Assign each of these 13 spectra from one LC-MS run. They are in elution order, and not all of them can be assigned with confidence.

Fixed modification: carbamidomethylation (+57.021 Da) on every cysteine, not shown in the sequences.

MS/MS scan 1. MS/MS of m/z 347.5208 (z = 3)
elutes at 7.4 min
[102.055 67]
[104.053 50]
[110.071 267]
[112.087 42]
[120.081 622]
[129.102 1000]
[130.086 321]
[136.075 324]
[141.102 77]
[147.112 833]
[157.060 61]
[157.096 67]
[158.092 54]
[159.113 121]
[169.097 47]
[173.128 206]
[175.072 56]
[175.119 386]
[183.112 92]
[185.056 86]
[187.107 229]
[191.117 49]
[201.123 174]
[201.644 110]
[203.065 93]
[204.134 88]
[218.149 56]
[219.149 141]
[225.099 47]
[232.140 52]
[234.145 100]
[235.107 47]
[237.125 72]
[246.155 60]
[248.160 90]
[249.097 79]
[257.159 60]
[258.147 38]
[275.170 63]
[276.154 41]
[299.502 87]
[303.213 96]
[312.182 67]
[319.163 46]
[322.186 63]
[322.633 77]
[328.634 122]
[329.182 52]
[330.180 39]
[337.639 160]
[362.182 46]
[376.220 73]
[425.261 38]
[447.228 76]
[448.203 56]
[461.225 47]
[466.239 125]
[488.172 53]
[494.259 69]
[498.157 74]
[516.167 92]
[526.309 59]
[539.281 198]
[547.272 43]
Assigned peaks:
175.119,y1
303.213,y2
201.644,y3++
299.502,y7+++
158.092,y1-NH3
257.159,y4-H2O++
102.055,E immonium
110.071,H immonium
112.087,R-NH3 immonium
Likeliest peptide: GSHLDEVKR [50%]

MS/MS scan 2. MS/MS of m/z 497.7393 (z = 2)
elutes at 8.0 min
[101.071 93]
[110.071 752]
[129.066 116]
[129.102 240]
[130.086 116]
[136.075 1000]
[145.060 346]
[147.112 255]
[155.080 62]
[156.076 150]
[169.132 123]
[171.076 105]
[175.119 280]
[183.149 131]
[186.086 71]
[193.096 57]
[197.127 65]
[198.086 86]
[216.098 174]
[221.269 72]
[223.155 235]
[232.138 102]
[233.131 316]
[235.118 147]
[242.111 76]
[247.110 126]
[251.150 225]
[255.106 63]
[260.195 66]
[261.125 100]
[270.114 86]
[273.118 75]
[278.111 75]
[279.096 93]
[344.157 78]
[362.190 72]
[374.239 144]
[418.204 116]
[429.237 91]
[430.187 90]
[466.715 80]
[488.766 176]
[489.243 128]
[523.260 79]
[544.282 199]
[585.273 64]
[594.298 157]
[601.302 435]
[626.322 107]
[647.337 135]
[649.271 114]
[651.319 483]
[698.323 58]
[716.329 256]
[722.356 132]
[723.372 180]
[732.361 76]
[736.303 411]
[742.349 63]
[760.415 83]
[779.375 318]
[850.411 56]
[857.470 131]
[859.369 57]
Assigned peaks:
175.119,y1
523.260,y4
594.298,y5
651.319,y6
722.356,y7
779.375,y8
850.411,y9
145.060,b2
216.098,b3
273.118,b4
344.157,b5
198.086,b3-H2O
255.106,b4-H2O
186.086,internal GAG
136.075,Y immonium
Likeliest peptide: SGAGAGANYAR [99%]
Intensity explained: 32%
Apparently also in the isolation window: HPIASDAGVK/2 at m/z 497.77, with y1 147.112, b2 235.118, y4 374.239, y7 647.337, y8 760.415, y9 857.470

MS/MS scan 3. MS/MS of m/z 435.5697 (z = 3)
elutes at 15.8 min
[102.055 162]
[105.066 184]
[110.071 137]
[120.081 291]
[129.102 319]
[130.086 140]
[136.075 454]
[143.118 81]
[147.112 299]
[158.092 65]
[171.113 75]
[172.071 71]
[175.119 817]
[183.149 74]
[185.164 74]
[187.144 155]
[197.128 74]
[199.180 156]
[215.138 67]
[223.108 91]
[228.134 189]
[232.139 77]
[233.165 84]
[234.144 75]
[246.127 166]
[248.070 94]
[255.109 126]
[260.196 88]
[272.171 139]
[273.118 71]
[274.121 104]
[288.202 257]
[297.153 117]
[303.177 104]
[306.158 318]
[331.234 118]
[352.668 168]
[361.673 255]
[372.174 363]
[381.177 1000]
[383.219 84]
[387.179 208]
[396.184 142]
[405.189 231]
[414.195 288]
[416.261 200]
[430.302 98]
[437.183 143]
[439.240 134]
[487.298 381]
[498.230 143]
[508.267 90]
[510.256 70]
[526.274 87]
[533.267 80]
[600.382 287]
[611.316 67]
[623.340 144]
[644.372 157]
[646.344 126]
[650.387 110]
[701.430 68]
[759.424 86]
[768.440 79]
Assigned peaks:
147.112,y1
260.196,y2
331.234,y3
430.302,y4
650.387,y6
439.240,b5
526.274,b6
129.102,y1-H2O
130.086,y1-NH3
102.055,E immonium
136.075,Y immonium
Likeliest peptide: RPGAGSEGYVALK [90%]
Intensity explained: 18%

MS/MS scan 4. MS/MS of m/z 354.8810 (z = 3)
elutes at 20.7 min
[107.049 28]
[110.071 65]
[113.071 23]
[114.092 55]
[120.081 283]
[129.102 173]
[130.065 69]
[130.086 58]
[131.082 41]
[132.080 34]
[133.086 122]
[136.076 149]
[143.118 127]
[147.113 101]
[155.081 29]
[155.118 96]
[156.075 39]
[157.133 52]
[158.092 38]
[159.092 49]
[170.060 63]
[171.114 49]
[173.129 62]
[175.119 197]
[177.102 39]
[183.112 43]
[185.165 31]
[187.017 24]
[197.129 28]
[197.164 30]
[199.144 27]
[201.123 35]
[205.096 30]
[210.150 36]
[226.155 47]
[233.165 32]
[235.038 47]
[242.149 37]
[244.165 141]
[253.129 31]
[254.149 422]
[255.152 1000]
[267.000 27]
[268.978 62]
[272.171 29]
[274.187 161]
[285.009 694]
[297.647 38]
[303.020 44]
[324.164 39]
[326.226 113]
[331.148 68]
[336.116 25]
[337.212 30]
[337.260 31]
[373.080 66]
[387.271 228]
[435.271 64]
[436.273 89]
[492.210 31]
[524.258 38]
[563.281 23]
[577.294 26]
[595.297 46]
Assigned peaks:
175.119,y1
274.187,y2
387.271,y3
577.294,b5
158.092,y1-NH3
136.076,Y immonium
Likeliest peptide: LKDYGVIVR [90%]
Intensity explained: 13%

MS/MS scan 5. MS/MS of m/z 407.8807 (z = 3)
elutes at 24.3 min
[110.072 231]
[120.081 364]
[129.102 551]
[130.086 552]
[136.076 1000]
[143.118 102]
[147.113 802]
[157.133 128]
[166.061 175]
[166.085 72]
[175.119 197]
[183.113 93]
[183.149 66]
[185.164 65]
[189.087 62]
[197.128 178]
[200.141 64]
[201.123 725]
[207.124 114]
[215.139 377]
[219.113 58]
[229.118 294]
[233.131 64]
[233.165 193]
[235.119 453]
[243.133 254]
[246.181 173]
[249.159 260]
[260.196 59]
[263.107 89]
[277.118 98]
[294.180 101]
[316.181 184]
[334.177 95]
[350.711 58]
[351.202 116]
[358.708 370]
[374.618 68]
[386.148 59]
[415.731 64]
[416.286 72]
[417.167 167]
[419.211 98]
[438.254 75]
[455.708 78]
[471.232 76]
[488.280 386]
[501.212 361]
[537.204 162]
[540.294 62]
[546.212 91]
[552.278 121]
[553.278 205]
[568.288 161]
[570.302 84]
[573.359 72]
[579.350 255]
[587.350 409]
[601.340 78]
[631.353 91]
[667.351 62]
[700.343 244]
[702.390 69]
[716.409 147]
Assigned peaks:
147.113,y1
294.180,y2
351.202,y3
601.340,y5
415.731,y7++
129.102,y1-H2O
130.086,y1-NH3
334.177,y3-NH3
471.232,y4-NH3
249.159,a2
110.072,H immonium
120.081,F immonium
136.076,Y immonium
Likeliest peptide: YLDTQIHGFK [99%]
Intensity explained: 34%

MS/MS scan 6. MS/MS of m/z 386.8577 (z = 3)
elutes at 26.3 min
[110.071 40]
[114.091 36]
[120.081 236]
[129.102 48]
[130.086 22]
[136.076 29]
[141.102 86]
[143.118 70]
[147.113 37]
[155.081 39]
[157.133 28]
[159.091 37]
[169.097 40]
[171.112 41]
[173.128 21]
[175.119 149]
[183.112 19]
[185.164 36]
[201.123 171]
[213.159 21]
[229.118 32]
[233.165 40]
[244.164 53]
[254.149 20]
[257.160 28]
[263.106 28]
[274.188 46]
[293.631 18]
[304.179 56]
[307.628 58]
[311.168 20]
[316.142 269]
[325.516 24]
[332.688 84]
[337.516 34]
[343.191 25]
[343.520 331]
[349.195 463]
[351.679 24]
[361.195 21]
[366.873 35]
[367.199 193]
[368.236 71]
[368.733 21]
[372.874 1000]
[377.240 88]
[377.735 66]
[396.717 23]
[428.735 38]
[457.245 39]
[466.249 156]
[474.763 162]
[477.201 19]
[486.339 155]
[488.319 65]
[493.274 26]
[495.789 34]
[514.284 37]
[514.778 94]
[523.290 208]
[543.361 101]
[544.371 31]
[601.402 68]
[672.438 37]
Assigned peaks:
147.113,y1
244.164,y2
129.102,y1-H2O
130.086,y1-NH3
233.165,a2
110.071,H immonium
120.081,F immonium
159.091,W immonium
Likeliest peptide: FLDDTWHPK [80%]

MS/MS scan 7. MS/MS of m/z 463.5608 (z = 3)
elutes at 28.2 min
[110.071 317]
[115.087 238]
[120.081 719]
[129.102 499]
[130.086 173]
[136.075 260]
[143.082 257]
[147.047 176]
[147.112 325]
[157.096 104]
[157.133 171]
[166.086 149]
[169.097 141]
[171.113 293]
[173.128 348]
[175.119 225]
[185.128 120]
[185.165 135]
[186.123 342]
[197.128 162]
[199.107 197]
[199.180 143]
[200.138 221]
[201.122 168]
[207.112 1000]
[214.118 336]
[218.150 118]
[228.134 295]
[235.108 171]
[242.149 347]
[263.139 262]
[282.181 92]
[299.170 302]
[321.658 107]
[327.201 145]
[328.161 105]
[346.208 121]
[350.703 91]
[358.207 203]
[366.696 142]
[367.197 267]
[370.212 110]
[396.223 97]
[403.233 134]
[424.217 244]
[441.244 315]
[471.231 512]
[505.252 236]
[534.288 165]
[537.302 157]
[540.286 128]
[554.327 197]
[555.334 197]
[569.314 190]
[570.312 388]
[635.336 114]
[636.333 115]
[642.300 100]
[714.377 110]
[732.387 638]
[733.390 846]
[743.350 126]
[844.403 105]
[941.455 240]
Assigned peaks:
175.119,y1
505.252,y4
321.658,y5++
743.350,y6
844.403,y7
941.455,y8
471.231,y8++
235.108,b2
207.112,a2
110.071,H immonium
120.081,F immonium
Likeliest peptide: SFNVPTTHWSGR [99%]
Intensity explained: 24%

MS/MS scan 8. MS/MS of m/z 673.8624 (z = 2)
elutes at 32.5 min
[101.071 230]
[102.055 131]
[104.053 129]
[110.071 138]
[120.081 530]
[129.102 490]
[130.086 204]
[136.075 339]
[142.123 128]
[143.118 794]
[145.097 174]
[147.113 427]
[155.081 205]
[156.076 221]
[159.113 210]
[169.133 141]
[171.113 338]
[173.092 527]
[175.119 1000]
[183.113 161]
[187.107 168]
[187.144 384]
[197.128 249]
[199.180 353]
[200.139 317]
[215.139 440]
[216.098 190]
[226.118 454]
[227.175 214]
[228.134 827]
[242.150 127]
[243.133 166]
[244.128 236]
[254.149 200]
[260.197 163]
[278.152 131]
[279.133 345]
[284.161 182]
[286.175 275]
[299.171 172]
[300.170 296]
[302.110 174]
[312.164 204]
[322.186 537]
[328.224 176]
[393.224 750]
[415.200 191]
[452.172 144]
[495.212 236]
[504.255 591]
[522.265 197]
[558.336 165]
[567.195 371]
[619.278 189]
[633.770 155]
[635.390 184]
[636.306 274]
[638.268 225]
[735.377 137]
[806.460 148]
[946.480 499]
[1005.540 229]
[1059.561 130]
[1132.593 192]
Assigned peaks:
147.113,y1
946.480,y8
1132.593,y10
215.139,b2
129.102,y1-H2O
130.086,y1-NH3
197.128,b2-H2O
284.161,b3-H2O
187.144,a2
101.071,Q immonium
Likeliest peptide: LTSVDDIQNLTK [90%]
Intensity explained: 18%

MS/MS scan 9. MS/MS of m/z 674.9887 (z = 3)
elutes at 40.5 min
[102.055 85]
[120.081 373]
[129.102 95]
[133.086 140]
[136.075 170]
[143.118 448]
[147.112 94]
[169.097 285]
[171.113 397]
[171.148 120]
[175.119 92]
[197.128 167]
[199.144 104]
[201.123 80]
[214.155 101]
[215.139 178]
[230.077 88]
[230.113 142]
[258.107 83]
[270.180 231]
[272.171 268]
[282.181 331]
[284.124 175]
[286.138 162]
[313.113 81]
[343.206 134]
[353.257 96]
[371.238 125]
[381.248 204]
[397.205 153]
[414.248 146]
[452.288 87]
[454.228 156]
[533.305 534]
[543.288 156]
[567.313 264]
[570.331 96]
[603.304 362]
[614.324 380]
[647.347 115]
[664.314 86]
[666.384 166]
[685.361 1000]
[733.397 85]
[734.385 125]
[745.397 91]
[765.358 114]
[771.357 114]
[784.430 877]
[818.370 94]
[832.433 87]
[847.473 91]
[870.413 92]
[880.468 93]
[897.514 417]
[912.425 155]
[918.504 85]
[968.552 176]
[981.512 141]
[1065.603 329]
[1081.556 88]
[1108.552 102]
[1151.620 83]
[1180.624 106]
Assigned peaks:
147.112,y1
664.314,y6
765.358,y7
912.425,y8
1108.552,y10
603.304,y11++
818.370,b7
129.102,y1-H2O
102.055,a1
215.139,a2
120.081,F immonium
Likeliest peptide: EIEQFGNPPVFTAEDTTK [90%]
Intensity explained: 14%
Apparently also in the isolation window: GLDPALVAAEAAPR/2 at m/z 675.87, with b2 171.113, y1 175.119, y2 272.171, b3 286.138, y3 343.206, y4 414.248, b5 454.228, y5 543.288, b6 567.313, y6 614.324, b7 666.384, y7 685.361, y8 784.430, y9 897.514, y10 968.552, y11 1065.603, y12 1180.624

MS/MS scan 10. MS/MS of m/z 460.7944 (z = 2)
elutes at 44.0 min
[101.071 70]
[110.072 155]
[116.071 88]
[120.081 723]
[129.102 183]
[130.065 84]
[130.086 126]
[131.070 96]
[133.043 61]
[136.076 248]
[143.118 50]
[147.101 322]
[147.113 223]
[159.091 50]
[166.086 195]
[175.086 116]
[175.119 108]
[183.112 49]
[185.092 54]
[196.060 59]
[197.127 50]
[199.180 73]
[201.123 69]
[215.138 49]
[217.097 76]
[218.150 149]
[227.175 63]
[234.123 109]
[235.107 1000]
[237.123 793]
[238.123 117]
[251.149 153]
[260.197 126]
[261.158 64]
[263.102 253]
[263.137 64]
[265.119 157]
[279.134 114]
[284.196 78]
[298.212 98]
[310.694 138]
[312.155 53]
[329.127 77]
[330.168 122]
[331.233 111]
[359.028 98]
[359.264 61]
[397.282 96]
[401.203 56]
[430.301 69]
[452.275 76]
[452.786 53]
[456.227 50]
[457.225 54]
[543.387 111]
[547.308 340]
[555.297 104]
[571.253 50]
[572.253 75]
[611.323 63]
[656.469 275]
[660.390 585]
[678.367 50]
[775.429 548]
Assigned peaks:
147.113,y1
260.197,y2
359.264,y3
430.301,y4
543.387,y5
656.469,y6
265.119,b2
129.102,y1-H2O
130.086,y1-NH3
237.123,a2
452.275,precursor-NH3++
284.196,internal LAV
298.212,internal ILA
397.282,internal ILAV
136.076,Y immonium
Likeliest peptide: TYILAVLK [99%]
Intensity explained: 27%

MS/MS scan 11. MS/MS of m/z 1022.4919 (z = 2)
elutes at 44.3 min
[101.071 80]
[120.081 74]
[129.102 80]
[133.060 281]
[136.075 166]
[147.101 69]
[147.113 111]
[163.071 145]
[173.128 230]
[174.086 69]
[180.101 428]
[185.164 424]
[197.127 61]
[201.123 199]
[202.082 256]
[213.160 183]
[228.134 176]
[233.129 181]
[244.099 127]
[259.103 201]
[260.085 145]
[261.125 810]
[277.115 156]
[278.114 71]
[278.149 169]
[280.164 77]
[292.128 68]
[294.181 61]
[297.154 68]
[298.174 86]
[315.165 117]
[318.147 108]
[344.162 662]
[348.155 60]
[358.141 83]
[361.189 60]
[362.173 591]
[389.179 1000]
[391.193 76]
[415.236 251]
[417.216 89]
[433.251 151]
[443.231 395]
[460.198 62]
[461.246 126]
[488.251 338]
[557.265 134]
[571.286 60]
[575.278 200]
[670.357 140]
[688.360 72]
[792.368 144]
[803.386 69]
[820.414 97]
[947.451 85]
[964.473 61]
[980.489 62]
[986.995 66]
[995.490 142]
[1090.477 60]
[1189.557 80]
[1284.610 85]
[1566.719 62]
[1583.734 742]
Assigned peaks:
147.113,y1
294.181,y2
995.490,y9
1284.610,y12
1583.734,y15
792.368,y15++
261.125,b2
362.173,b3
461.246,b4
129.102,y1-H2O
1566.719,y15-NH3
197.127,b2-CH4SO
298.174,b3-CH4SO
344.162,b3-H2O
443.231,b4-H2O
233.129,a2
259.103,internal SGN
348.155,internal M[Oxidation]TV
120.081,F immonium
Likeliest peptide: LM[Oxidation]TVPSDSTTGSSGNWLFK [90%]
Intensity explained: 40%

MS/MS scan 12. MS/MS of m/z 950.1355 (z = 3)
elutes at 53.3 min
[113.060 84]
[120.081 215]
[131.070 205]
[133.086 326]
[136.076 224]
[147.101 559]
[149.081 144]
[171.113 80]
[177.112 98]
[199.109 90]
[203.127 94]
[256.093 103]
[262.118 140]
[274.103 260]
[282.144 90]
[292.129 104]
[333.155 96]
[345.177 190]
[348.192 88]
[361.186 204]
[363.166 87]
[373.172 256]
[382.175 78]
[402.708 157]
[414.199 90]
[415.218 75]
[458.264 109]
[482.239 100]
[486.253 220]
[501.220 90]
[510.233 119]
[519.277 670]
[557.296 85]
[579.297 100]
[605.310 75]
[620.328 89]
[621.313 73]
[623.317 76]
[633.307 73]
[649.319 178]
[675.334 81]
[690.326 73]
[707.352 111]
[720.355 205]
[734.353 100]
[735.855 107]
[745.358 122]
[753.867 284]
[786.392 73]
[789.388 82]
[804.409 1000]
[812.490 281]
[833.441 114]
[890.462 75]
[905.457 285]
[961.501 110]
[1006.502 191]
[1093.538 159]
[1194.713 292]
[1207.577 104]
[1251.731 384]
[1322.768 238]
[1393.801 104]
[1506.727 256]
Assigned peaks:
519.277,y5
620.328,y6
707.352,y7
804.409,y8
402.708,y8++
905.457,y9
1006.502,y10
1093.538,y11
1207.577,y12
1506.727,y15
753.867,y15++
789.388,y16++
274.103,b3
373.172,b4
486.253,b5
649.319,b6
720.355,b7
833.441,b8
890.462,b9
961.501,b10
690.326,y7-NH3
345.177,y7-H2O++
786.392,y8-H2O
745.358,y15-NH3++
256.093,b3-H2O
458.264,a5
171.113,internal LG
199.109,internal PT
292.129,internal GAY
348.192,internal LYA
382.175,internal AYF
414.199,internal PTTN
415.218,internal SDVL
120.081,F immonium
136.076,Y immonium
Likeliest peptide: ASDVLYALGAYFAPTTNSTTPSTPSTSK [99%]
Intensity explained: 59%
Apparently also in the isolation window: VFNFAAGPATLPENVLLK/2 at m/z 951.03, with b3 361.186, y7 812.490, y11 1194.713, y12 1251.731, y13 1322.768, y14 1393.801

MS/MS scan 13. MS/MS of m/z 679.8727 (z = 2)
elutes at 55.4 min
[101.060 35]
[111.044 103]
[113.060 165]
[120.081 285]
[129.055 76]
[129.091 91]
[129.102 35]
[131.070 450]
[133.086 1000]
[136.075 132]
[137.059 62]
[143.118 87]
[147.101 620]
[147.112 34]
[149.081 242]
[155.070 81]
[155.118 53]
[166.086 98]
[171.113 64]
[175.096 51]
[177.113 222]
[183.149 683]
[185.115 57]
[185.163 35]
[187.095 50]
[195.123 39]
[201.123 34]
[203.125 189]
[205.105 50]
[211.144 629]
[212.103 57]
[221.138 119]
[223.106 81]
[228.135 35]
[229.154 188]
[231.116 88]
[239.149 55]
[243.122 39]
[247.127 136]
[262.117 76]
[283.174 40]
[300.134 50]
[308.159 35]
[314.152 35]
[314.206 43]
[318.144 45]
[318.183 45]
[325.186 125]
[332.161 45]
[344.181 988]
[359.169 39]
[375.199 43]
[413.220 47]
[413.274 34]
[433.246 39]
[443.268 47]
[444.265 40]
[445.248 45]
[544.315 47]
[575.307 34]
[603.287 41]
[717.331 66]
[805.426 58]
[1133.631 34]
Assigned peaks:
247.127,y2
344.181,y3
231.116,b2
318.144,b3
544.315,b5
805.426,b7
300.134,b3-H2O
413.220,b4-H2O
314.152,internal MSL-H2O
314.206,internal SLL
325.186,internal NPI
332.161,internal MSL
359.169,internal FNP
375.199,internal LFN
445.248,internal MSLL
120.081,F immonium
Likeliest peptide: VMSLLFNPIPLD [99%]
Intensity explained: 24%

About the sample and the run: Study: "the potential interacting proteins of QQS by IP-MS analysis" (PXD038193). Organism of origin: Arabidopsis thaliana. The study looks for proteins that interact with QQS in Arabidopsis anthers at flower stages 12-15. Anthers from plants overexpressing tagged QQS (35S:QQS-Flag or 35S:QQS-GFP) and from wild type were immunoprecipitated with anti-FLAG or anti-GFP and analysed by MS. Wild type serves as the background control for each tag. Experimental condition: material: anthers; time: flower stage 12-15; genotype: QQS overexpression (35S:QQS-GFP); extract: anti-GFP immunoprecipitation. Proteins were digested with trypsin. MS2 spectra: HCD, acquired on LTQ.